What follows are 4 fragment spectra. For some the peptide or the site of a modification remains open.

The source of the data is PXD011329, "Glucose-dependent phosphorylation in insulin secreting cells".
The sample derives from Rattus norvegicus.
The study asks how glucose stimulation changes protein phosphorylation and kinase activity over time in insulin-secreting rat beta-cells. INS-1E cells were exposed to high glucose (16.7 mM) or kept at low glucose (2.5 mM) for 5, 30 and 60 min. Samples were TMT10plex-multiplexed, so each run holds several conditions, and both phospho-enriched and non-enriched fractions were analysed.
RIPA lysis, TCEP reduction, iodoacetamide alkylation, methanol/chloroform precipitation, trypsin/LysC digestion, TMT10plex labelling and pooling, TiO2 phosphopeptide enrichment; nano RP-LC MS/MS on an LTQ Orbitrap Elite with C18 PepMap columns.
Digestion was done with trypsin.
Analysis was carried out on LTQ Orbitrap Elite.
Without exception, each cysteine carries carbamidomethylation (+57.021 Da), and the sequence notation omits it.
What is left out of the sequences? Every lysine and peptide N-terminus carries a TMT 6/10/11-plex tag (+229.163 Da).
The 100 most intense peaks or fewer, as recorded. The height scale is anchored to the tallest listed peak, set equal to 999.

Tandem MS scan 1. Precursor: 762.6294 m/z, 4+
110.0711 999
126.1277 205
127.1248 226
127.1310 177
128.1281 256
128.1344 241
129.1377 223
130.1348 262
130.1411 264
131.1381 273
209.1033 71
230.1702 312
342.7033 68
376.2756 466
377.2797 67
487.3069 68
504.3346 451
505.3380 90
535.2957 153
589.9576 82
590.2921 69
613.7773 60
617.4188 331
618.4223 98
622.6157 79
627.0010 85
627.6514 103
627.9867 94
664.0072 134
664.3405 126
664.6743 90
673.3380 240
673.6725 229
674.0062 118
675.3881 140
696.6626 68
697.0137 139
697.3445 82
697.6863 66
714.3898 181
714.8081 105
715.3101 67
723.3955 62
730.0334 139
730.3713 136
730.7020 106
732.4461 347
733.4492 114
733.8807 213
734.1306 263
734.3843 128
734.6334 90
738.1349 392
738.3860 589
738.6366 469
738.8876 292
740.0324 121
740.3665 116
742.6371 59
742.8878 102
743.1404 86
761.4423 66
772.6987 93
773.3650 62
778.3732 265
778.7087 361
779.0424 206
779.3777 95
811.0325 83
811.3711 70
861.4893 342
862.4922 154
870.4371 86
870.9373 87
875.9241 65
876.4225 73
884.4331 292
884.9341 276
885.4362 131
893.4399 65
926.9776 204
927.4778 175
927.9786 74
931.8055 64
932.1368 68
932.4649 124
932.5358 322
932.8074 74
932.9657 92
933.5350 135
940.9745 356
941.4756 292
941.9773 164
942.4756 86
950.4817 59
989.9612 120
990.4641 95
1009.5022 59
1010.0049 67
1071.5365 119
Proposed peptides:
1. RTQS[+79.9663]SGQDGRPQEELHAEDLQK (prob. 0.65)
2. RT[+79.9663]QSSGQDGRPQEELHAEDLQK (prob. 0.30)
3. RTQSS[+79.9663]GQDGRPQEELHAEDLQK (prob. 0.05)
Observed mass: 3046.488 Da
Interpreted peaks (best match): 110.0711: immonium H, 126.1277: reporter, 127.1248: reporter, 127.1310: reporter, 128.1281: reporter, 128.1344: reporter, 129.1377: reporter, 130.1348: reporter, 130.1411: reporter, 131.1381: reporter, 209.1033: internal HA, 230.1702: intact tag, 342.7033: b4-H3PO4 2+, 376.2756: y1, 377.2797: y1 M+1, 487.3069: y2-NH3, 504.3346: y2, 505.3380: y2 M+1, 535.2957: y7 2+, 613.7773: b9 2+, 617.4188: y3, 618.4223: y3 M+1, 622.6157: b14 3+, 627.0010: y14 3+, 732.4461: y4, 733.4492: y4 M+1, 738.1349: p-H3PO4 4+, 738.3860: p-H3PO4 4+ M+1, 738.6366: p-H3PO4 4+ M+2, 738.8876: p-H3PO4 4+ M+3, 772.6987: b18 3+, 811.0325: b19 3+, 811.3711: b19 3+ M+1, 861.4893: y5, 862.4922: y5 M+1, 884.4331: b14-H3PO4 2+, 884.9341: b14-H3PO4 2+ M+1, 885.4362: b14-H3PO4 2+ M+2, 940.9745: b15-H3PO4 2+, 941.4756: b15-H3PO4 2+ M+1, 941.9773: b15-H3PO4 2+ M+2, 942.4756: b15-H3PO4 2+ M+3, 989.9612: b15 2+, 990.4641: b15 2+ M+1, 1009.5022: b16-H3PO4 2+, 1010.0049: b16-H3PO4 2+ M+1, 1071.5365: b8-H3PO4

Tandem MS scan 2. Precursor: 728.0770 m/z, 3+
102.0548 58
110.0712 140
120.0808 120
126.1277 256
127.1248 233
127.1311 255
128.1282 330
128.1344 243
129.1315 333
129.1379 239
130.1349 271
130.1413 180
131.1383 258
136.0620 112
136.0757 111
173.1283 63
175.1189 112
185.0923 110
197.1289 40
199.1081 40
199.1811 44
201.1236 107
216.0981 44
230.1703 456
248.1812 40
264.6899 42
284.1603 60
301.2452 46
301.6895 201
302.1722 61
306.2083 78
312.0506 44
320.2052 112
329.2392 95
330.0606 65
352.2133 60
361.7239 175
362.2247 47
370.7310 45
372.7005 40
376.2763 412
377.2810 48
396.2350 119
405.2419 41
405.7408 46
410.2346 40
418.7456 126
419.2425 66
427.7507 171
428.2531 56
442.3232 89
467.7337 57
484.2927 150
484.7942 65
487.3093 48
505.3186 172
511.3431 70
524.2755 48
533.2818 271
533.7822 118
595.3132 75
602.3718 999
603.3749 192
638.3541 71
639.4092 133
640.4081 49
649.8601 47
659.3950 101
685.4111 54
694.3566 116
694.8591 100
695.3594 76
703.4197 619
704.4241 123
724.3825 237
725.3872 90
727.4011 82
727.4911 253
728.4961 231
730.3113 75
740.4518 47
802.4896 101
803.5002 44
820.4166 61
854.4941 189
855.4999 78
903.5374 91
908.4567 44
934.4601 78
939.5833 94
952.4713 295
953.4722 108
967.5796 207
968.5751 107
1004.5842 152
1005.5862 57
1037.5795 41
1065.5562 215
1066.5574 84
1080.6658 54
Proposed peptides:
1. VIS[+79.9663]QTNLITTVTPEK (prob. 0.99)
Precursor error: +1.3 ppm; Intensity explained: 66%; Observed mass: 2181.209 Da
Interpreted peaks: 102.0548: immonium E, 126.1277: reporter, 127.1248: reporter, 127.1311: reporter, 128.1282: reporter, 128.1344: reporter, 129.1315: reporter, 129.1379: reporter, 130.1349: reporter, 130.1413: reporter, 131.1383: reporter, 173.1283: internal TV-CO, 199.1081: internal TP, 201.1236: internal TV, 216.0981: internal TN, 230.1703: intact tag, 284.1603: internal TTV-H2O, 301.2452: a1, 301.6895: y3 2+, 302.1722: internal TTV, 329.2392: b1, 352.2133: y4 2+, 376.2763: y1, 377.2810: y1 M+1, 442.3232: b2, 487.3093: y2-H2O, 505.3186: y2, 511.3431: b3-H3PO4, 602.3718: y3, 603.3749: y3 M+1, 639.4092: b4-H3PO4, 640.4081: b4-H3PO4 M+1, 685.4111: y4-H2O, 703.4197: y4, 704.4241: y4 M+1, 740.4518: b5-H3PO4, 802.4896: y5, 803.5002: y5 M+1, 820.4166: b5-H2O, 854.4941: b6-H3PO4, 855.4999: b6-H3PO4 M+1, 903.5374: y6, 934.4601: b6-H2O, 952.4713: b6, 953.4722: b6 M+1, 967.5796: b7-H3PO4, 968.5751: b7-H3PO4 M+1, 1004.5842: y7, 1005.5862: y7 M+1, 1065.5562: b7, 1066.5574: b7 M+1, 1080.6658: b8-H3PO4

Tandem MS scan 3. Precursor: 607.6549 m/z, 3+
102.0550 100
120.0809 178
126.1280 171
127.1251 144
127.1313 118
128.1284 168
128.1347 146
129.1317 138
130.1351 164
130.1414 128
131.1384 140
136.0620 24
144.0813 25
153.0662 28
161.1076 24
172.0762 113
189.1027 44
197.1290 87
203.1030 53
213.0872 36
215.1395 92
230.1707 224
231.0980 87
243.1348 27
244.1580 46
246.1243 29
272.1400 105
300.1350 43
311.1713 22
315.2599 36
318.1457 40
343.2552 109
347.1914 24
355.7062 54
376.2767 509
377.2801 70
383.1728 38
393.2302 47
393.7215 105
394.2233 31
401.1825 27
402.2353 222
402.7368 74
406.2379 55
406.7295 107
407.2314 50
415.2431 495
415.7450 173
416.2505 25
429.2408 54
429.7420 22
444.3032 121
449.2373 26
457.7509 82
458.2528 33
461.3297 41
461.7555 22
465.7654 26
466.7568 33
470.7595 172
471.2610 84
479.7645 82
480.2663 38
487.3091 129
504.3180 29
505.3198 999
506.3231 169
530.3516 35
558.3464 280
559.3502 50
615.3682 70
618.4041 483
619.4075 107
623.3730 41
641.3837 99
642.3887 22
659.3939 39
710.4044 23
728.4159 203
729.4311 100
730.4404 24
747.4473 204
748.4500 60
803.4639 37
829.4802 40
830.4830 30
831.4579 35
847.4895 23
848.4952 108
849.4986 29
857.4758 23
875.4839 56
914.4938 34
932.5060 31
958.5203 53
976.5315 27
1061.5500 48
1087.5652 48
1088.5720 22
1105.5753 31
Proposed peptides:
1. LTNTS[+79.9663]FTEIEK (prob. 0.85)
2. LTNT[+79.9663]SFTEIEK (prob. 0.15)
Precursor error: +3.0 ppm; Intensity explained: 65%; Observed mass: 1819.943 Da
Interpreted peaks (best match): 102.0550: immonium E, 120.0809: immonium F, 126.1280: reporter, 127.1251: reporter, 127.1313: reporter, 128.1284: reporter, 128.1347: reporter, 129.1317: reporter, 130.1351: reporter, 130.1414: reporter, 131.1384: reporter, 203.1030: internal TE-CO, 213.0872: internal TE-H2O, 215.1395: internal EI-CO, 230.1707: intact tag, 231.0980: internal TE, 243.1348: internal EI, 244.1580: y2-H2O 2+, 315.2599: a1, 343.2552: b1, 376.2767: y1, 377.2801: y1 M+1, 444.3032: b2, 487.3091: y2-H2O, 505.3198: y2, 506.3231: y2 M+1, 530.3516: a3, 558.3464: b3, 559.3502: b3 M+1, 618.4041: y3, 619.4075: y3 M+1, 641.3837: b4-H2O, 642.3887: b4-H2O M+1, 659.3939: b4, 728.4159: b5-H3PO4, 729.4311: y4-H2O, 730.4404: y4-H2O M+1, 747.4473: y4, 748.4500: y4 M+1, 848.4952: y5, 849.4986: y5 M+1, 875.4839: b6-H3PO4, 976.5315: b7-H3PO4, 1105.5753: b8-H3PO4

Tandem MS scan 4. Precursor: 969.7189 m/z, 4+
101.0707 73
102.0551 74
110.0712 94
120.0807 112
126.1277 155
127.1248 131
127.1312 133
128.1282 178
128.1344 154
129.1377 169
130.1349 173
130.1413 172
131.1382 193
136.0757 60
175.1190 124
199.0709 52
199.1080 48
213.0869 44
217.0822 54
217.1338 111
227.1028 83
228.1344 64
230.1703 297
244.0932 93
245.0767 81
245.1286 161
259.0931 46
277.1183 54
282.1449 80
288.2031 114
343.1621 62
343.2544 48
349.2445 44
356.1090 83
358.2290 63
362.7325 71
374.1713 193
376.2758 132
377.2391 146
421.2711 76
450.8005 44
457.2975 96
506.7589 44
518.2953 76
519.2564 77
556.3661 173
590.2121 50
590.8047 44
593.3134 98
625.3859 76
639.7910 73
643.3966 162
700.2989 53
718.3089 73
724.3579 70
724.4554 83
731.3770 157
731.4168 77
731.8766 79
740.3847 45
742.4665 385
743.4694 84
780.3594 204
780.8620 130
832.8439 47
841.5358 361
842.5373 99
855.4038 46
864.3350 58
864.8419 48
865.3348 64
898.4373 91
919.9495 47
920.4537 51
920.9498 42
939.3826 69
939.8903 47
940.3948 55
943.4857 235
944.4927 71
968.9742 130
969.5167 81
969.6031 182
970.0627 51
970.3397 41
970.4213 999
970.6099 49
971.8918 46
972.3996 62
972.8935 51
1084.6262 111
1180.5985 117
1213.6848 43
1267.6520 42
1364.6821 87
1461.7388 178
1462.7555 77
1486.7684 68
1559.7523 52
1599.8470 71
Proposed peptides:
1. QVVSVVQDEESGLPFEAGSEPPSPAS[+79.9663]PDNVTELR (prob. 0.99)
Precursor error: +2.9 ppm; Intensity explained: 64%; Observed mass: 3874.846 Da
Interpreted peaks: 101.0707: immonium Q, 102.0551: immonium E, 120.0807: immonium F, 126.1277: reporter, 127.1248: reporter, 127.1312: reporter, 128.1282: reporter, 128.1344: reporter, 129.1377: reporter, 130.1349: reporter, 130.1413: reporter, 131.1382: reporter, 175.1190: y1, 199.0709: internal ES-H2O, 199.1080: internal EP-CO, 213.0869: internal PD, 217.0822: internal ES, 217.1338: internal PF-CO, 227.1028: internal EP, 228.1344: internal VQ, 230.1703: intact tag, 244.0932: internal QD, 245.0767: internal DE, 245.1286: internal PF, 259.0931: internal EE, 277.1183: internal FE, 282.1449: internal PPS, 288.2031: y2, 343.1621: internal VQD, 358.2290: b1, 374.1713: internal PFE, 457.2975: b2, 506.7589: y9-H3PO4 2+, 518.2953: y4, 556.3661: b3, 590.8047: y11-H3PO4 2+, 625.3859: b4-H2O, 639.7910: y11 2+, 643.3966: b4, 724.4554: b5-H2O, 731.3770: y14-H3PO4 2+, 731.8766: y14-H3PO4 2+ M+1, 742.4665: b5, 743.4694: b5 M+1, 780.3594: y14 2+, 780.8620: y14 2+ M+1, 841.5358: b6, 842.5373: b6 M+1, 943.4857: y8, 944.4927: y8 M+1, 1084.6262: b8, 1180.5985: y11-H3PO4, 1364.6821: y13-H3PO4, 1461.7388: y14-H3PO4, 1486.7684: b12, 1599.8470: b13